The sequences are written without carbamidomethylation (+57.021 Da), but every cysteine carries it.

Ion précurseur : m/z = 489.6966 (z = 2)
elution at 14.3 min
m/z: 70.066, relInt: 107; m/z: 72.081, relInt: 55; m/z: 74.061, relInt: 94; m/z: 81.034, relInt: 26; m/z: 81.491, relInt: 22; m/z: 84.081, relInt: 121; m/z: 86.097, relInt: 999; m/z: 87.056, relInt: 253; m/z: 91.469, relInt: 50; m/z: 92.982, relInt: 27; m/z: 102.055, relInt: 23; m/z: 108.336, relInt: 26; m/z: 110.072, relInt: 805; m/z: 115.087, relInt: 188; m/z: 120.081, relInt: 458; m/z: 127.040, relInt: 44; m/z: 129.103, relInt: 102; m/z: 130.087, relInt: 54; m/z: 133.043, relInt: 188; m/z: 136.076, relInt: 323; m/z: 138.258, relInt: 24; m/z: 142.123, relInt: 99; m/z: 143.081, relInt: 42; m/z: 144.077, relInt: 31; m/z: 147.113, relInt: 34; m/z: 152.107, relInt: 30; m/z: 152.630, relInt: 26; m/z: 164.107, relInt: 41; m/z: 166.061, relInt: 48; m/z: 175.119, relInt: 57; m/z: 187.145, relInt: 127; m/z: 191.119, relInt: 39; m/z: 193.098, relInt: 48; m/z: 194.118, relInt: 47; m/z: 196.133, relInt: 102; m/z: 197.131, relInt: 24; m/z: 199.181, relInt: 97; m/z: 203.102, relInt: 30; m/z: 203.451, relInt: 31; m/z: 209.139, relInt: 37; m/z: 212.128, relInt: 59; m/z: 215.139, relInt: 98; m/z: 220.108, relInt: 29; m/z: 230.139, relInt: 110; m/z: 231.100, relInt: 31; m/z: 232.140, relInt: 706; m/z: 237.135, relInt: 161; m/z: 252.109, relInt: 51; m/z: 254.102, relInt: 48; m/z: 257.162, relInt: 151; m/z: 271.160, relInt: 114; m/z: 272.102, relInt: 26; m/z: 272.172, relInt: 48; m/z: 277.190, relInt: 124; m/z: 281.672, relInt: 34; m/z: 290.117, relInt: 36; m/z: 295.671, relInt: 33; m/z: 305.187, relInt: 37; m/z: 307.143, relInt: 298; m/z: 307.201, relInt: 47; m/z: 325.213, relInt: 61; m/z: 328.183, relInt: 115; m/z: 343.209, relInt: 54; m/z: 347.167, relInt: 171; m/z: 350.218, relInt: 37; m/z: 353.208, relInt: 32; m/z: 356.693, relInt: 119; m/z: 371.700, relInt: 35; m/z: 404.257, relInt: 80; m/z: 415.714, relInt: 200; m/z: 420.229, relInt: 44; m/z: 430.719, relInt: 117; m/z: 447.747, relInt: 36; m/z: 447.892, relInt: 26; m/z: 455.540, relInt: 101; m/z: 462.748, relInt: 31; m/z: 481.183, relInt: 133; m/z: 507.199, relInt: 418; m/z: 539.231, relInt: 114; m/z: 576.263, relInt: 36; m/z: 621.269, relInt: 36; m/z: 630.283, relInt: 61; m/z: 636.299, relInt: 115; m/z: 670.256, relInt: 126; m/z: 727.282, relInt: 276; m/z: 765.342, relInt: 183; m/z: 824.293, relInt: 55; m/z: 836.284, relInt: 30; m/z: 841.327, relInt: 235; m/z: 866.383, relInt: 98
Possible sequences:
  HNGYCDGR, 99%
Modifications: only the fixed ones | Chemical formula: C38H55N15O14S | Share of listed intensity explained: 37% | Bond coverage: 7 of 7 | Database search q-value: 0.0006 | Protein: Retinol-binding protein 4 (RBP4, P02753) | Location: 188-195 | Taxon: Homo sapiens | Measured neutral mass: 977.379 Da | Order not fixed by the main ion series: none
Matched peaks:
* 175.119 = y1
* 232.140 = y2
* 347.167 = y3
* 507.199 = y4
* 254.102 = y4^2+
* 670.256 = y5
* 727.282 = y6
* 841.327 = y7
* 252.109 = b2
* 824.293 = y7-NH3
* 481.183 = precursor-NH3^2+
* 87.056 = imm. N
* 110.072 = imm. H
* 133.043 = imm. C(cam)
* 136.076 = imm. Y

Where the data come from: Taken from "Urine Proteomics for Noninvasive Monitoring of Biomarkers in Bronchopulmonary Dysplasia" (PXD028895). The material is from Homo sapiens. Conditions of this sample: material: urine; time: within 72 hours of birth; extract: MStern Blotting tryptic digest. The protease here was trypsin. How were the spectra acquired? On Q Exactive, using HCD.